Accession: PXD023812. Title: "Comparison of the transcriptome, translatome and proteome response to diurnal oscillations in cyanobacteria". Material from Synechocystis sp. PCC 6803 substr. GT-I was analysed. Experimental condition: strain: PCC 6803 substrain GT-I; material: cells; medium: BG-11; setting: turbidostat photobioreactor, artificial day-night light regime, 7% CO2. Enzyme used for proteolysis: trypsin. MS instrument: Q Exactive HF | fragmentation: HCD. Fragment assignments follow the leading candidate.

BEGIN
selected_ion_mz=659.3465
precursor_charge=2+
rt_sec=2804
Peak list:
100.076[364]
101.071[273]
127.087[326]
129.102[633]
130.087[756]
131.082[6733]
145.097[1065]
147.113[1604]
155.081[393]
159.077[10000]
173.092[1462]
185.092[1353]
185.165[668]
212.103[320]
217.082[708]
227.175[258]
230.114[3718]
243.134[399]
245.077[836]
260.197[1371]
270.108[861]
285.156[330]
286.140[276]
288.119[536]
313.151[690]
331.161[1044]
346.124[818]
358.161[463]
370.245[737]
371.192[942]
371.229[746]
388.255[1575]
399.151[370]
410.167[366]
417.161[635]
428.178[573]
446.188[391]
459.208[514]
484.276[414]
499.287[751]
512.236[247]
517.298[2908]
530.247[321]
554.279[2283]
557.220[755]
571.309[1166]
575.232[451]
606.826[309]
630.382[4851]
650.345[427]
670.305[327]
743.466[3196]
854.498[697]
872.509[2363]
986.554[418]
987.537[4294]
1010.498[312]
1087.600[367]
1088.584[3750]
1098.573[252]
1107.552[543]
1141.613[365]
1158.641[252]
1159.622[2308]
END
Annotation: 101.071 is imm Q; 129.102 is y1-H2O; 130.087 is y1-NH3; 131.082 is a2; 145.097 is internal AT-CO; 147.113 is y1; 155.081 is internal AT-H2O; 159.077 is b2; 173.092 is internal AT; 212.103 is b3-H2O; 217.082 is internal TD; 227.175 is internal IL; 230.114 is b3; 243.134 is internal Q[+0.9840]I; 245.077 is internal DQ[+0.9840]; 260.197 is y2; 270.108 is internal ATD-H2O; 288.119 is internal ATD; 313.151 is b4-H2O; 331.161 is b4; 346.124 is internal TDQ[+0.9840]; 358.161 is internal DQ[+0.9840]I; 370.245 is y3-H2O; 371.192 is internal LEQ; 371.229 is y3-NH3; 388.255 is y3; 417.161 is internal ATDQ[+0.9840]; 428.178 is b5-H2O; 446.188 is b5; 459.208 is internal TDQ[+0.9840]I; 484.276 is internal ILEQ; 499.287 is y4-H2O; 517.298 is y4; 557.220 is b6-H2O; 571.309 is y10-H2O 2+; 575.232 is b6; 606.826 is y11-H2O 2+; 630.382 is y5; 650.345 is parent-H2O 2+; 670.305 is b7-H2O; 743.466 is y6; 854.498 is y7-H2O; 872.509 is y7; 987.537 is y8; 1088.584 is y9; 1141.613 is y10-H2O; 1159.622 is y10
Interpretation: SAATDQ[+0.9840]ILEQLK
Match confidence: 0.99
Could also be: nothing close
PTMs: deamidation on Q6 | Chemical formula: C56H96N14O22 | Mass error: -3.0 ppm | Protein: Large ribosomal subunit protein bL12 (rplL, P23349) | Residues: 2-13 | Species: Synechocystis sp. | Measured neutral mass: 1316.678 Da | Stretches of unproven order: S1-A2